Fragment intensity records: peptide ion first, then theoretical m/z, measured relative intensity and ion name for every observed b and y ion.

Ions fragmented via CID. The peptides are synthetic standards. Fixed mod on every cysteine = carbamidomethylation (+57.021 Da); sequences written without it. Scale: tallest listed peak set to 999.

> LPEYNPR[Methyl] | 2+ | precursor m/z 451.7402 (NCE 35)
189.1346 200 y(1)
211.1441 40 b(2)
286.1874 60 y(2)
340.1867 30 b(3)
395.1981 999 y(6)++
400.2303 40 y(3)
503.2500 10 b(4)
563.2936 80 y(4)
617.2930 10 b(5)
692.3362 160 y(5)
714.3457 20 b(6)
789.3890 50 y(6)

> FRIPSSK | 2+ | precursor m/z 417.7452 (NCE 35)
147.1128 240 y(1)
234.1448 230 y(2)
257.6605 30 b(4)++
301.1765 20 b(5)++
304.1768 609 b(2)
321.1768 140 y(3)
344.2110 70 y(6)++
514.3137 90 b(4)
531.3137 390 y(5)
601.3456 689 b(5)
687.4148 30 y(6)
688.3777 999 b(6)

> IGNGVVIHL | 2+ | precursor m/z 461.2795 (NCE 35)
171.1128 170 b(2)
269.1608 230 y(2)
285.1557 150 b(3)
342.1772 100 b(4)
376.2267 230 y(7)++
382.2449 350 y(3)
395.7321 330 b(8)++
404.7374 60 y(8)++
441.2456 270 b(5)
481.3133 999 y(4)
540.3140 70 b(6)
580.3817 220 y(5)
637.4032 410 y(6)
653.3981 30 b(7)
751.4461 430 y(7)
790.4570 50 b(8)
808.4676 410 y(8)

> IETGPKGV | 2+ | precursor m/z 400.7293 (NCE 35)
175.1077 20 y(2)
243.1339 529 b(2)
279.6659 20 y(6)++
303.2027 20 y(3)
313.6790 10 b(6)++
342.1898 20 b(7)++
344.1816 90 b(3)
457.2769 120 y(5)
558.3246 999 y(6)
626.3508 20 b(6)
683.3723 20 b(7)
687.3672 40 y(7)

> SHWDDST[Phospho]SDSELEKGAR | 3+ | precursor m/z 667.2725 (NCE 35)
216.1399 100 y(4)++
225.0982 460 b(2)
246.1561 40 y(2)
263.6059 10 b(4)++
280.6612 10 y(5)++
303.1775 110 y(3)
321.1194 40 b(5)++
337.2032 60 y(6)++
364.6353 10 b(6)++
411.1775 230 b(3)
431.2725 130 y(4)
445.2405 390 y(8)++
455.1424 40 b(7)++
498.6584 30 b(8)++
502.7540 110 y(9)++
526.2045 90 b(4)
546.2700 320 y(10)++
556.1719 60 b(9)++
560.3151 190 y(5)
599.6879 120 b(10)++
636.7770 40 y(11)++
641.2314 400 b(5)
673.3992 60 y(6)
680.2930 150 y(12)++
720.7512 10 b(12)++
728.2634 90 b(6)
737.8065 180 y(13)++
785.2725 50 b(13)++
795.3199 310 y(14)++
802.4418 50 y(7)
877.8307 30 b(15)++
888.3596 909 y(15)++
889.4738 999 y(8)
909.2775 30 b(7)
913.3492 20 b(16)++
956.8891 30 y(16)++
996.3095 20 b(8)
1004.5007 40 y(9)
1091.5327 60 y(10)
1474.6057 10 y(13)

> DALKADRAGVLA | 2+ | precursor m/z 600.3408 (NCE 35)
187.0713 40 b(2)
203.1390 40 y(2)
300.1554 80 b(3)
302.2074 27 y(3)
385.7114 27 b(7)++
386.7192 13 y(8)++
421.2299 13 b(8)++
428.2504 53 b(4)
430.2660 40 y(5)
449.7407 27 b(9)++
450.7667 280 y(9)++
499.2875 506 b(5)
507.3087 320 y(10)++
542.8273 546 y(11)++
555.8170 493 b(11)++
586.3671 173 y(6)
614.3144 80 b(6)
701.3940 280 y(7)
770.4155 120 b(7)
772.4312 999 y(8)
841.4526 53 b(8)
898.4741 40 b(9)
900.5261 293 y(9)
997.5425 146 b(10)
1013.6102 27 y(10)

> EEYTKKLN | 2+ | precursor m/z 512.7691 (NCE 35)
259.0925 182 b(2)
374.2398 272 y(3)
383.7265 999 y(6)++
446.7424 545 b(7)++
448.2478 454 y(7)++
502.3347 272 y(4)
603.3824 363 y(5)
766.4457 454 y(6)
892.4775 182 b(7)

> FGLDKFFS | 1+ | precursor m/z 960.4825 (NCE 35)
318.1812 20 b(3)
433.2082 190 b(4)
528.2817 110 y(4)
561.3031 240 b(5)
643.3086 70 y(5)
708.3715 809 b(6)
756.3926 40 y(6)
813.4141 100 y(7)
855.4399 999 b(7)